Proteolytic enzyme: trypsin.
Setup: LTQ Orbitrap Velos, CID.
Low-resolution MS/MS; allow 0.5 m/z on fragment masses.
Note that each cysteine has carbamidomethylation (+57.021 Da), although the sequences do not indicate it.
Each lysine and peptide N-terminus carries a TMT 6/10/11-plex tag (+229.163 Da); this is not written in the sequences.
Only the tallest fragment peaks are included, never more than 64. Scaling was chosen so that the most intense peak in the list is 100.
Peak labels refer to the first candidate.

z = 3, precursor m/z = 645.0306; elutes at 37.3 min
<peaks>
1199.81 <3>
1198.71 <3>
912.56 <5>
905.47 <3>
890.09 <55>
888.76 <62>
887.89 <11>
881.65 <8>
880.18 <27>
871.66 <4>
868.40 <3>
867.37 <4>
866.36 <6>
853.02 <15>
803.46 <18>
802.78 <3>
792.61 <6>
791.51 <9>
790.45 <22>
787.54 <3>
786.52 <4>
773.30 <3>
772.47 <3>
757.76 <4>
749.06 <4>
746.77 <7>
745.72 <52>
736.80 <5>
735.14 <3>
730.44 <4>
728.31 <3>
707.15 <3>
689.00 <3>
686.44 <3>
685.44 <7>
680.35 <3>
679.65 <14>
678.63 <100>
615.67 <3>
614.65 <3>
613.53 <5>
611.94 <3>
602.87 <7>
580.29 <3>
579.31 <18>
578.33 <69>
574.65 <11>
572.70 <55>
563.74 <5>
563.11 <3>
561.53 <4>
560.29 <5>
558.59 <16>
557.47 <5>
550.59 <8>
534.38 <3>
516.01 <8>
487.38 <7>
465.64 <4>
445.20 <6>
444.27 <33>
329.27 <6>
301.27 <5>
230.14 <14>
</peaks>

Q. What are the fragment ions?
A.
m/z 578.33: y6
m/z 790.45: y8
m/z 574.65: y9^2
m/z 689.00: y11^2
m/z 745.72: y12^2
m/z 329.27: b1
m/z 444.27: b2
m/z 557.47: b3
m/z 685.44: b4
m/z 786.52: b5
m/z 572.70: b6^2
m/z 678.63: b8^2
m/z 707.15: b9^2
m/z 880.18: b13^2
m/z 560.29: y6-H2O
m/z 301.27: a1
m/z 445.20: b2 iso1
m/z 579.31: y6 iso1
m/z 686.44: b4 iso1
m/z 787.54: b5 iso1
m/z 791.51: y8 iso1

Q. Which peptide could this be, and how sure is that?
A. VDLQTKPDGTSTGR
Assignment confidence: secure

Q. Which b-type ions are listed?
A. b1, b2, b3, b4, b5, b6, b8, b9 and b13.

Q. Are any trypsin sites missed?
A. No missed sites.